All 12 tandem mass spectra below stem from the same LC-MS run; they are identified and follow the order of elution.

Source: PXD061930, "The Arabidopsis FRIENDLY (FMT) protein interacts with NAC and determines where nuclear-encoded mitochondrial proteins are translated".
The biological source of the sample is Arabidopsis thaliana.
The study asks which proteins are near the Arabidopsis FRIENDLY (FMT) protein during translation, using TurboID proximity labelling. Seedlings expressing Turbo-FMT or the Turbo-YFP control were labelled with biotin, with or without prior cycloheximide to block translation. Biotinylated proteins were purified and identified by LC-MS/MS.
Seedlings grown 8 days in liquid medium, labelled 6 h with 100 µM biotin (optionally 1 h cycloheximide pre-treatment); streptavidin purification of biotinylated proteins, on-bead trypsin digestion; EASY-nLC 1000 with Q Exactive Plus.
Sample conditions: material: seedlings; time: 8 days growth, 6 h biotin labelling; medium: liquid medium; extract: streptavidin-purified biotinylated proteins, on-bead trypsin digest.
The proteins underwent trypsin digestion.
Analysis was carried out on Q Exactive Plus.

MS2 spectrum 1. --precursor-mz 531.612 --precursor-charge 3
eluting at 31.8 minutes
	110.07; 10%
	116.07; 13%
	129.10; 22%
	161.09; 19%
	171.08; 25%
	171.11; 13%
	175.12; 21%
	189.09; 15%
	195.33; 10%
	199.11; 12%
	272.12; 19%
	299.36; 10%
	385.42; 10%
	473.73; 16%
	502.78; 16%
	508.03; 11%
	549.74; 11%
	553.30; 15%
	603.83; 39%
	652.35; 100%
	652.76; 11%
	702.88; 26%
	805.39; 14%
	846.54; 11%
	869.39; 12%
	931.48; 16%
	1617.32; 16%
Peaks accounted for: y1 (175.12) | y9++ (502.78) | y10++ (553.30) | y11++ (603.83) | y12++ (652.35) | y13++ (702.88) | b2 (189.09) | b2-H2O (171.08) | b3-H2O (272.12) | a2 (161.09) | TP-CO internal (171.11) | TP internal (199.11)
Sequences that fit:
* STTPTTSTSRPVTTR [high]
Chemical formula: C64H113N21O26
Explained intensity: 63%
Protein match: Flocculation FLO11-like protein (AXX17_At3g08590, A0A384L0R7)

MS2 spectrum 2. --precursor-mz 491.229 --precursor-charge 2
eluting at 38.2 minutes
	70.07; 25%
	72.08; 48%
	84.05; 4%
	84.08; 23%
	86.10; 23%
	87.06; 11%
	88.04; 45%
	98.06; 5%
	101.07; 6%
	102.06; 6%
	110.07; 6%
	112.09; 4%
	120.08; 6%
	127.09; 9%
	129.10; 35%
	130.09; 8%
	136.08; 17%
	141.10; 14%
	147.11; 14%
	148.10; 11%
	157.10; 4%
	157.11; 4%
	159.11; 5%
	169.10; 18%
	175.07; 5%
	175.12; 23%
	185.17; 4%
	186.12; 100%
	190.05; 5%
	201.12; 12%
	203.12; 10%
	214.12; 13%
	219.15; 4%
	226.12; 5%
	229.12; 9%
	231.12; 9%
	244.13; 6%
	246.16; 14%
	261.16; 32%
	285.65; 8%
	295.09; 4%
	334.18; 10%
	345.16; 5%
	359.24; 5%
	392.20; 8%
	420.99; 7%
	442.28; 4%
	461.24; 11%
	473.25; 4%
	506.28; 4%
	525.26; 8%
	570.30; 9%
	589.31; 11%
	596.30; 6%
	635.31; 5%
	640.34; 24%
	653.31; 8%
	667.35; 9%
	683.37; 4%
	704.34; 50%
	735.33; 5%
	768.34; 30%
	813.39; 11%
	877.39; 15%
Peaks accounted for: y1 (175.12) | y2 (246.16) | y3 (359.24) | y4 (506.28) | y5 (653.31) | y6 (768.34) | b2 (214.12) | y1-H2O (157.11) | y4-CH4SO (442.28) | y5-CH4SO (589.31) | y6-CH4SO (704.34) | a1 (87.06) | a2 (186.12) | immonium V (72.08) | immonium L/I (86.10) | immonium D (88.04) | immonium R-NH3 (112.09)
Sequences that fit:
* NVDM(ox)M(ox)LAR [very high]
Chemical formula: C38H68N12O14S2
Explained intensity: 46%

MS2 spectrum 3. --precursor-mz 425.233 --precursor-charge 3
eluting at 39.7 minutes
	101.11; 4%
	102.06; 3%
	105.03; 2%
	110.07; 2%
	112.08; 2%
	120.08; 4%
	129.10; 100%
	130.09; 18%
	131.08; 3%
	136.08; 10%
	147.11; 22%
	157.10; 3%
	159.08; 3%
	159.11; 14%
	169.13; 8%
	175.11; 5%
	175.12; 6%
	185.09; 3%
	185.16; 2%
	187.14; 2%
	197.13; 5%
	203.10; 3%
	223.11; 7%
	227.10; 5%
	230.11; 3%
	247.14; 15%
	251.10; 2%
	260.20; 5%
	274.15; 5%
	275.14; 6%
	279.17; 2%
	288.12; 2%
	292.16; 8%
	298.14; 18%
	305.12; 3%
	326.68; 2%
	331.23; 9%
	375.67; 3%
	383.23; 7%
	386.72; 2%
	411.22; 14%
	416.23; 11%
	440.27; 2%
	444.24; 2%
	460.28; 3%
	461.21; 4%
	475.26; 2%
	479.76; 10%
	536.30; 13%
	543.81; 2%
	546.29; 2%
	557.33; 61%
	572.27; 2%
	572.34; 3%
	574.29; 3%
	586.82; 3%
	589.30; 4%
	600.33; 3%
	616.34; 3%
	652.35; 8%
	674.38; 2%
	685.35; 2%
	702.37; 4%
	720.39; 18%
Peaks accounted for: y1 (175.12) | y6 (616.34) | y7++ (386.72) | y8++ (444.24) | y9++ (479.76) | y10++ (536.30) | y11++ (586.82) | b2 (203.10) | b2-H2O (185.09) | a2 (175.11)
Sequences that fit:
* TTLADRPVSASR [high]
Chemical formula: C52H92N18O19
Explained intensity: 10%
Protein match: Flocculation FLO11-like protein (AXX17_At3g08590, A0A384L0R7)

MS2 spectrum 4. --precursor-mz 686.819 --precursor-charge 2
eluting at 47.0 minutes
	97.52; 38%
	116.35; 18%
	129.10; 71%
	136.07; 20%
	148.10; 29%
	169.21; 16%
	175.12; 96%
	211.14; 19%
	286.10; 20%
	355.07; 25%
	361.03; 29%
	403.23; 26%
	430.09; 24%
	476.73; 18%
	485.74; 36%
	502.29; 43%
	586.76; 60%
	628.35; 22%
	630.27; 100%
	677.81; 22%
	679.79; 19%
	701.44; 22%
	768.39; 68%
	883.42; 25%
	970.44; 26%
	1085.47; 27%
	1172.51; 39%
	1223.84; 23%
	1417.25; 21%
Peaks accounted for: y1 (175.12) | y3 (403.23) | y4 (502.29) | y6 (768.39) | y7 (883.42) | y8++ (485.74) | y9 (1085.47) | y10 (1172.51) | y10++ (586.76) | y11++ (630.27) | y8-H2O++ (476.73) | p-H2O++ (677.81)
Sequences that fit:
* LSSDSDHEVLDR [very high]
Chemical formula: C55H89N17O24
Explained intensity: 56%

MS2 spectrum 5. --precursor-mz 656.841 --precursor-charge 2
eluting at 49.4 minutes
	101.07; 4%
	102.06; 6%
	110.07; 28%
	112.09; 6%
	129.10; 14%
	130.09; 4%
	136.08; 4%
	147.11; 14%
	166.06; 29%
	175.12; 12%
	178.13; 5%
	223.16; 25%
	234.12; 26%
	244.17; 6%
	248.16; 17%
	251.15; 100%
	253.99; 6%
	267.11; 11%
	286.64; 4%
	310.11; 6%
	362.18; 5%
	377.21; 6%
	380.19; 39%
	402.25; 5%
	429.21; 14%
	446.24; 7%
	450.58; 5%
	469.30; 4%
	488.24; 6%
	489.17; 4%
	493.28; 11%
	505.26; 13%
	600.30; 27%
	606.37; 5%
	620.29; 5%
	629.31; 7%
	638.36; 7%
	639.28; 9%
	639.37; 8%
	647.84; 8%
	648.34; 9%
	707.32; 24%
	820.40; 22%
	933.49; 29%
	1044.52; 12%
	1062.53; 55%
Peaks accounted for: y1 (147.11) | y2 (248.16) | y3 (377.21) | y4 (505.26) | y5 (620.29) | y6 (707.32) | y7 (820.40) | y8 (933.49) | y9 (1062.53) | y10++ (600.30) | b2 (251.15) | b3 (380.19) | b4 (493.28) | b5 (606.37) | y1-H2O (129.10) | y1-NH3 (130.09) | y4-NH3 (488.24) | y9-H2O (1044.52) | b3-H2O (362.18) | a2 (223.16) | p-H2O++ (647.84) | HE internal (267.11) | immonium Q (101.07) | immonium E (102.06) | immonium H (110.07) | p-H2O++ iso1 (648.34)
Sequences that fit:
* LHEILSDQETK [very high]
Chemical formula: C56H93N15O21
Explained intensity: 74%

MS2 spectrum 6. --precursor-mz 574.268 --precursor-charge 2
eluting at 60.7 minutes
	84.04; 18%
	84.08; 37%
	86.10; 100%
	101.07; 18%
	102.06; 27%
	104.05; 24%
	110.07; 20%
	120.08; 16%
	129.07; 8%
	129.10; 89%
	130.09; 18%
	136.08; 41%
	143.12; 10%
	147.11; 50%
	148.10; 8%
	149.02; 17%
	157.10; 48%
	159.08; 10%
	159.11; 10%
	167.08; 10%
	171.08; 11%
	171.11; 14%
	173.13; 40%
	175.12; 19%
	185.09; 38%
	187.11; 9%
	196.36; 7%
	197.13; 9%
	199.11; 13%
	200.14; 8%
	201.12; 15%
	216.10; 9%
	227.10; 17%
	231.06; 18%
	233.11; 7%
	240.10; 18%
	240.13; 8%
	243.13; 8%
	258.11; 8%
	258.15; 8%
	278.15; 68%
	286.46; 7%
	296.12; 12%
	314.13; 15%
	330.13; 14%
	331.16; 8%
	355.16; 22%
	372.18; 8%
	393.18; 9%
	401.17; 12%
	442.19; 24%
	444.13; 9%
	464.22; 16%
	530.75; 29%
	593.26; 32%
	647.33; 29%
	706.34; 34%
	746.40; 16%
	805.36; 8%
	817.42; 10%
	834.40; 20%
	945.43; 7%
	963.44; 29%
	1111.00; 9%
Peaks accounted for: y1 (147.11) | y2 (278.15) | y3 (393.18) | y4 (464.22) | y5 (593.26) | y6 (706.34) | y7 (834.40) | y8 (963.44) | y9++ (530.75) | b2 (185.09) | b3 (314.13) | b4 (442.19) | y1-H2O (129.10) | y1-NH3 (130.09) | y8-H2O (945.43) | b2-H2O (167.08) | b3-H2O (296.12) | a2 (157.10) | PE-CO internal (199.11) | PE internal (227.10) | EQ-H2O internal (240.10) | IE internal (243.13) | EQ internal (258.11) | PEQ internal (355.16) | immonium E-H2O (84.04) | immonium K-NH3 (84.08) | immonium L/I (86.10) | immonium Q (101.07) | immonium E (102.06) | immonium M (104.05)
Sequences that fit:
* SPEQIEADMK [very high]
Chemical formula: C47H78N12O19S
Explained intensity: 66%
Protein match: ATP-dependent Clp protease proteolytic subunit-related protein 4, chloroplastic (CLPR4, Q8LB10)

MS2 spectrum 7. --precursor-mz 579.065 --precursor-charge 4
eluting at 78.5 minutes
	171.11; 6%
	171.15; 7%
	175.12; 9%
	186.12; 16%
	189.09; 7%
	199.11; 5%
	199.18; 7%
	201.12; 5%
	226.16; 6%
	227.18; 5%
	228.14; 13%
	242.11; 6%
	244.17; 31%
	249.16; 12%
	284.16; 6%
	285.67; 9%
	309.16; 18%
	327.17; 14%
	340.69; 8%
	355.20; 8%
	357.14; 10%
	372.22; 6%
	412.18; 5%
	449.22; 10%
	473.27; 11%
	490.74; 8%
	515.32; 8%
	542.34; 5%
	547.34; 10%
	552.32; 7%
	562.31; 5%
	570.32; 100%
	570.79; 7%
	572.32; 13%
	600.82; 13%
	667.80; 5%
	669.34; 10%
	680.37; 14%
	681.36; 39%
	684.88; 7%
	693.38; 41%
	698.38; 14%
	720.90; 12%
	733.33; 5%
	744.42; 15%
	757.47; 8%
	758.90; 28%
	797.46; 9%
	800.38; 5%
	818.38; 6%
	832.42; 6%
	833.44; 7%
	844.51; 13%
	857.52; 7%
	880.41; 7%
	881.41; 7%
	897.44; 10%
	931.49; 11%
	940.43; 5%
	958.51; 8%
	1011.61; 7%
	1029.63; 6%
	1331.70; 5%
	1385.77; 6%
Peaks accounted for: y2 (244.17) | y3 (372.22) | y4 (473.27) | y5 (570.32) | y5++ (285.67) | y6 (698.38) | y7 (797.46) | b2 (186.12) | b10 (1029.63) | b10++ (515.32) | b14 (1385.77) | b14++ (693.38) | b15++ (758.90) | y2-H2O (226.16) | y3-NH3 (355.20) | y4-H2O++ (228.14) | y5-H2O (552.32) | y6-H2O (680.37) | y6-NH3 (681.36) | y6-H2O++ (340.69) | y16-NH3++ (832.42) | y18-H2O++ (958.51) | b10-H2O (1011.61) | PT-CO internal (171.11) | PT internal (199.11) | LS internal (201.12) | QPT-H2O internal (309.16) | QPT internal (327.17) | PSDG internal (357.14) | PPRPV internal (547.34)
Sequences that fit:
* GKPPRPVPLSPSDGMVQPTQPK [high]
Chemical formula: C102H169N29O30S
Explained intensity: 63%

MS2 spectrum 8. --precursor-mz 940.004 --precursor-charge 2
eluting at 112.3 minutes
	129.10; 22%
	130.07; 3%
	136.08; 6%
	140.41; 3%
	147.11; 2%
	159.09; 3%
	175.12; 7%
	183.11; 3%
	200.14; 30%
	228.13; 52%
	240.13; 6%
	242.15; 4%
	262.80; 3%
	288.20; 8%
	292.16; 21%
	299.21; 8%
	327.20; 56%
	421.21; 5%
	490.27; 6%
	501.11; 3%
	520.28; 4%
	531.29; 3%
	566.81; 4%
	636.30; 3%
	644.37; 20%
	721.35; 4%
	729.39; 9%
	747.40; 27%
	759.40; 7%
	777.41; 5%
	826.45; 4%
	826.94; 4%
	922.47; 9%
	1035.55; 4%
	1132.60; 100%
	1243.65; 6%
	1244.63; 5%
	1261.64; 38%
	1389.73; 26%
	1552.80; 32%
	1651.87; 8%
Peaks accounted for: y1 (175.12) | y2 (288.20) | y4 (531.29) | y5 (644.37) | y6 (759.40) | y7 (922.47) | y8 (1035.55) | y9 (1132.60) | y9++ (566.81) | y10 (1261.64) | y11 (1389.73) | y12 (1552.80) | y13 (1651.87) | y13++ (826.45) | b2 (228.13) | b3 (327.20) | b4 (490.27) | b6 (747.40) | y10-H2O (1243.65) | y10-NH3 (1244.63) | b6-H2O (729.39) | a2 (200.14) | a3 (299.21) | YK internal (292.16) | YKE internal (421.21) | VYKE internal (520.28) | immonium Y (136.08) | y13++ iso1 (826.94)
Sequences that fit:
* NLVYKEPLYDINELR [very high]
Chemical formula: C86H135N21O26
Explained intensity: 89%

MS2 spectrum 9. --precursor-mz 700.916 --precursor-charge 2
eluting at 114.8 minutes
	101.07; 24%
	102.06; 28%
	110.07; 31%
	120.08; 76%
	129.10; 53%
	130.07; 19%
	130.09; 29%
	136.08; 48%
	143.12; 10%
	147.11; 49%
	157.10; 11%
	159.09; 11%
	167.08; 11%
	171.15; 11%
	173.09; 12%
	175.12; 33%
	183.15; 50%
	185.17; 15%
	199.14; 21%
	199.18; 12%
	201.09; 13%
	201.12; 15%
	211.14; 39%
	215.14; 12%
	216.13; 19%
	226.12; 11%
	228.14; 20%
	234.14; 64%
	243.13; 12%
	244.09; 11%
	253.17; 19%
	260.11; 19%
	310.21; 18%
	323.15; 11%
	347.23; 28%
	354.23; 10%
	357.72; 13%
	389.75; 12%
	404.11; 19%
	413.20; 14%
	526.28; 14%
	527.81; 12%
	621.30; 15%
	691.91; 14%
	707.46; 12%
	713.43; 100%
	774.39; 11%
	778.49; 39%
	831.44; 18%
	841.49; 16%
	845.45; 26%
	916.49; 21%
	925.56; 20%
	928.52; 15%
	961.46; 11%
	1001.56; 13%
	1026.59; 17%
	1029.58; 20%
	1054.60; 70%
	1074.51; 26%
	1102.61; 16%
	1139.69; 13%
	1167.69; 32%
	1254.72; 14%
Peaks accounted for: y1 (147.11) | y2 (234.14) | y3 (347.23) | b7 (707.46) | b7++ (354.23) | b8 (778.49) | b8++ (389.75) | b9 (925.56) | b10 (1054.60) | b10++ (527.81) | b11 (1167.69) | b12 (1254.72) | y1-H2O (129.10) | y1-NH3 (130.09) | y2-H2O (216.13) | b2-NH3 (253.17) | a11 (1139.69) | p-H2O++ (691.91) | immonium E (102.06) | immonium F (120.08)
Sequences that fit:
* IRVPGIAAFELSK [very high]
Chemical formula: C65H109N17O17
Explained intensity: 41%

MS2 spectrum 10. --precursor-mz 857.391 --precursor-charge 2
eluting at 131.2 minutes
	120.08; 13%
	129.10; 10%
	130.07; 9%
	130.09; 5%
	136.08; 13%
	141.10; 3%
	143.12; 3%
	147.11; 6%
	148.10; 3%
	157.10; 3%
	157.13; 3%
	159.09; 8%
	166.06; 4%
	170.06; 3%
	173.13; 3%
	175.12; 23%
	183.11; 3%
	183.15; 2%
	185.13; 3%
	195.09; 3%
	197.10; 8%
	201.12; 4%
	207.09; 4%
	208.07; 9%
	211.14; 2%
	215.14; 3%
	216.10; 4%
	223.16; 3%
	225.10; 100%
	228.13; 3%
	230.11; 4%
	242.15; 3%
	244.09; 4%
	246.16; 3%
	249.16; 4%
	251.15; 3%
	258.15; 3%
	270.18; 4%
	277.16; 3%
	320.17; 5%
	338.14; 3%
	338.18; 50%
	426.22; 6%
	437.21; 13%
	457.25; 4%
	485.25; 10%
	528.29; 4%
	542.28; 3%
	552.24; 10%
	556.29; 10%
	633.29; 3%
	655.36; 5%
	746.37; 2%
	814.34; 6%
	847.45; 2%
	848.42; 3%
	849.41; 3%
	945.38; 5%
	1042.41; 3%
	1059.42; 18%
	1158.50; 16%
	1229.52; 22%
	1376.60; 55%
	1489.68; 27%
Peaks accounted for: y1 (175.12) | y3 (437.21) | y4 (552.24) | y6 (814.34) | y7 (945.38) | y8 (1059.42) | y9 (1158.50) | y10 (1229.52) | y11 (1376.60) | y12 (1489.68) | b2 (225.10) | b3 (338.18) | b4 (485.25) | b5 (556.29) | b6 (655.36) | b2-H2O (207.09) | b3-H2O (320.17) | a2 (197.10) | a4 (457.25) | a5 (528.29) | HI-CO internal (223.16) | HI internal (251.15) | immonium F (120.08)
Sequences that fit:
* SHIFAVNMFDDFDR [very high]
Chemical formula: C77H108N20O23S
Explained intensity: 71%

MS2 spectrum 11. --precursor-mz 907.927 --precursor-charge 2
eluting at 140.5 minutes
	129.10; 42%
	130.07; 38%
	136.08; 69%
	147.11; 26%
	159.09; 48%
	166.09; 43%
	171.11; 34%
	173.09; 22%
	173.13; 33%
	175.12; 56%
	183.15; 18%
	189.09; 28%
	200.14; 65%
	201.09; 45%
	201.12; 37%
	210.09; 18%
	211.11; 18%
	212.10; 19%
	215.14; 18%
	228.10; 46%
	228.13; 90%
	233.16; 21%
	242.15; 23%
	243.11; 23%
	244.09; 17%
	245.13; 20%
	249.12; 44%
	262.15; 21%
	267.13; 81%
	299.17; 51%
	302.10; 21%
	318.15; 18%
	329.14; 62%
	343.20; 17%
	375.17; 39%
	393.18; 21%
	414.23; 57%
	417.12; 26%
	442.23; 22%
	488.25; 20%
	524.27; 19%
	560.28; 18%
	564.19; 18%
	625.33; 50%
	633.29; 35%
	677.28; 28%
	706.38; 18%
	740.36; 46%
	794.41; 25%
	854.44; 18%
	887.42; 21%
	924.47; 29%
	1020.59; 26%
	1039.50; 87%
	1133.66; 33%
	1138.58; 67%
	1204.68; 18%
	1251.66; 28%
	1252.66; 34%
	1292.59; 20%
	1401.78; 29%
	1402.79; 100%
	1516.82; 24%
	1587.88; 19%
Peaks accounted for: y1 (175.12) | y2 (262.15) | y5 (625.33) | y6 (740.36) | y8 (924.47) | y9 (1039.50) | y10 (1138.58) | y11 (1251.66) | b3 (302.10) | b4 (417.12) | b5 (564.19) | b6 (677.28) | y2-NH3 (245.13) | immonium Y (136.08) | y11 iso1 (1252.66)
Sequences that fit:
* DDADFLVDALDYSISR [very high]
Chemical formula: C79H119N19O30
Explained intensity: 27%

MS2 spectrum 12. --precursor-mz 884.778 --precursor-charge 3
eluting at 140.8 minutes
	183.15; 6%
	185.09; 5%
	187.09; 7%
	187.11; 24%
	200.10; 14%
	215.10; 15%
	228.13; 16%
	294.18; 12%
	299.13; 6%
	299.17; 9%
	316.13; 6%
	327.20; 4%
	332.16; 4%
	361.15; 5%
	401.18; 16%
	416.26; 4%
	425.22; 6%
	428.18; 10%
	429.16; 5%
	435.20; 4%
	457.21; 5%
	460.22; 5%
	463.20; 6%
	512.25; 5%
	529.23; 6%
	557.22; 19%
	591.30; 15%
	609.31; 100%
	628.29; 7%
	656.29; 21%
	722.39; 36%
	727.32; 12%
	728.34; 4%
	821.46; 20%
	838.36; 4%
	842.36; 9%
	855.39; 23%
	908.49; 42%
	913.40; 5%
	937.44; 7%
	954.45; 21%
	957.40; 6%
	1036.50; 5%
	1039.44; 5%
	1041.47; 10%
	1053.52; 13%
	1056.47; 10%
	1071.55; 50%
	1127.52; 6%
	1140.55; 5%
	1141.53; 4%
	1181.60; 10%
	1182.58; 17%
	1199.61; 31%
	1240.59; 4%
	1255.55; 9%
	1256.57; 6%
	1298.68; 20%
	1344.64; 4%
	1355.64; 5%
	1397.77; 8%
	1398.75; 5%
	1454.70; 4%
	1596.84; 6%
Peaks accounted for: y2 (294.18) | y3 (425.22) | y4 (512.25) | y5 (609.31) | y6 (722.39) | y7 (821.46) | y8 (908.49) | y9 (1071.55) | y10 (1199.61) | y11 (1298.68) | y14 (1596.84) | b2 (215.10) | b3 (401.18) | b8 (957.40) | b9 (1056.47) | b11 (1255.55) | y5-H2O (591.30) | y10-H2O (1181.60) | y10-NH3 (1182.58) | b9-NH3 (1039.44) | a2 (187.11) | PS internal (185.09) | AQ internal (200.10) | QV internal (228.13) | PSN internal (299.13) | VAQ internal (299.17) | PSM internal (316.13) | QVV internal (327.20) | PSNE internal (428.18) | PSMF internal (463.20) | PSNEE internal (557.22) | PSNEEV internal (656.29)
Sequences that fit:
* DVWPSNEEVAQVVQYSVLPSMFK [high]
Chemical formula: C121H182N28O37S
Explained intensity: 72%